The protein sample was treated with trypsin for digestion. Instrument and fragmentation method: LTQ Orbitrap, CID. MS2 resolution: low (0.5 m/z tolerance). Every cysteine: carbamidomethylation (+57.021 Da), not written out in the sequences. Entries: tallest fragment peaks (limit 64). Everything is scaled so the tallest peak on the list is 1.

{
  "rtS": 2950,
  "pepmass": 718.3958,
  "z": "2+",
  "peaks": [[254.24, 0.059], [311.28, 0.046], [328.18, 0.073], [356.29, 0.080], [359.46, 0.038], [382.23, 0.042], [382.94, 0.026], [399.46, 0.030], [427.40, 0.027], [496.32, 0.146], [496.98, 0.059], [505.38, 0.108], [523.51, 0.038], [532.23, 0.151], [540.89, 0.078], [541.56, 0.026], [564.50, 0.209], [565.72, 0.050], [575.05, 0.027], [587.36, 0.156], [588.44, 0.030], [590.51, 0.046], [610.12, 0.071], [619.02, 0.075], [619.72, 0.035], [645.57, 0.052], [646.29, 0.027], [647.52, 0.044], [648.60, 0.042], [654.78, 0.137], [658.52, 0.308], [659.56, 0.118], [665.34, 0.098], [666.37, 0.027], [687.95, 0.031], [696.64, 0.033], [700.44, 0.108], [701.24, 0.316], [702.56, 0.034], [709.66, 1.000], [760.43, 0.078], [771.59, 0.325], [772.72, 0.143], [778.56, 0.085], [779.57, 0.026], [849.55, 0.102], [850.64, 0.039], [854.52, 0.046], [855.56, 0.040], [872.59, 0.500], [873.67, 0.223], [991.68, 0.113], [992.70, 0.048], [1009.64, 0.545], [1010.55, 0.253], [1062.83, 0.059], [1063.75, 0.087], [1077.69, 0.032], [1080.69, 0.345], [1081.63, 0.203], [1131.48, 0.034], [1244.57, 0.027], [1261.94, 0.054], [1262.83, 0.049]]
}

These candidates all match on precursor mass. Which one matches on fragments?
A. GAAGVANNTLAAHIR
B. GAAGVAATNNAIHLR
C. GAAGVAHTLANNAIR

GAAGVAHTLANNAIR, listed as C. Count of matched b and y ions: 13 for A, 11 for B and 21 for C.

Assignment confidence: very strong, 99%
Identified fragments:
prec-H2O++ 709.66
y9 1009.64
y8 872.59
y10 1080.69
y7 771.59
y6 658.52
y9 isotope 1010.55
y8 isotope 873.67
b7 564.50
y10 isotope 1081.63
y5 587.36
y9-H2O++ 496.32
y7 isotope 772.72
y13++ 654.78
y6 isotope 659.56
y9-H2O 991.68
y9++ 505.38
b10 849.55
b8 665.34
y10-NH3 1063.75
b9 778.56
b5 356.29
y10++ 540.89
b9-H2O 760.43
y12++ 619.02
a5 328.18
b14 1261.94
b14 isotope 1262.83
y8-H2O 854.52
y11++ 590.51
b8-H2O 647.52
b10 isotope 850.64
y3 359.46
b12 1077.69
a6 399.46
y5 isotope 588.44
b6 427.40
b8 isotope 666.37
b9 isotope 779.57